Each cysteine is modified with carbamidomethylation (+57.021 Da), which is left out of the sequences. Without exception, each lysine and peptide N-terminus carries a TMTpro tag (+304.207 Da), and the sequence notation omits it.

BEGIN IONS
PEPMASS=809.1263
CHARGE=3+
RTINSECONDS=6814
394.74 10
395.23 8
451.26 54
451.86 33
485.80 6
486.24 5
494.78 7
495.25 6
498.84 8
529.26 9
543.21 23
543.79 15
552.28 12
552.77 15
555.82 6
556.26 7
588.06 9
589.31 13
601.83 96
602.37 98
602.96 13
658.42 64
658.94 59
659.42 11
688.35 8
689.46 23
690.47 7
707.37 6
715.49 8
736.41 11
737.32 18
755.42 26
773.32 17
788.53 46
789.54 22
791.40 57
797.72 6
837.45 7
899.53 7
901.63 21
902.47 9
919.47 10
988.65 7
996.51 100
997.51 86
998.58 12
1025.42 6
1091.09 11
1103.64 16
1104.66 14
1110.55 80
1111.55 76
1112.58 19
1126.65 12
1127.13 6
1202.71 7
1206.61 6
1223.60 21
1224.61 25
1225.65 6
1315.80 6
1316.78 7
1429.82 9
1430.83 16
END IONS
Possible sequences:
* TLGLVISDVLNPYFTELAR (prob. 0.99)
PTMs: only the fixed ones
Formula: C106[13C]7H182N24[15N]2O32
Calculated monoisotopic mass: 2424.3589 Da
Error: -0.8 ppm
From protein: Ribose operon repressor (KY5_6281c, A0A291QHV3)
Residues: 65-83
Protein's organism: Streptomyces formicae
Order not fixed by the main ion series: T1-L4, T15-L17, A18-R19
Interpreted peaks: y8+ at 996.51, b9++ at 601.83, y9+ at 1110.55, b10++ at 658.42, b6++ at 451.26, b5+ at 788.53, b4+ at 689.46, b5+ iso1 at 789.54, y10+ at 1223.60, b6+ at 901.63, b8+ at 1103.64, b8+ iso1 at 1104.66, y5+ at 589.31, b17++ at 1091.09, y6+ at 736.41, b5++ at 394.74, b14++ at 919.47, b6+ iso1 at 902.47, b11+ at 1429.82, b11++ at 715.49, y8++ at 498.84, b7++ at 494.78, b7+ at 988.65, y7+ at 899.53, b4+ iso1 at 690.47, b9+ at 1202.71, y9++ at 556.26, b10+ at 1315.80, y10-NH3+ at 1206.61

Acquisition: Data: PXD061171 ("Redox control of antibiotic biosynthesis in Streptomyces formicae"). Sample origin: Streptomyces formicae. Recorded for this sample: material: whole-cell biomass; medium: SFM agar; time: 5 days growth. The enzyme used for digestion was trypsin. Instrument: Orbitrap Eclipse, CID. Fragment masses are of low resolution, good to about 0.5 m/z.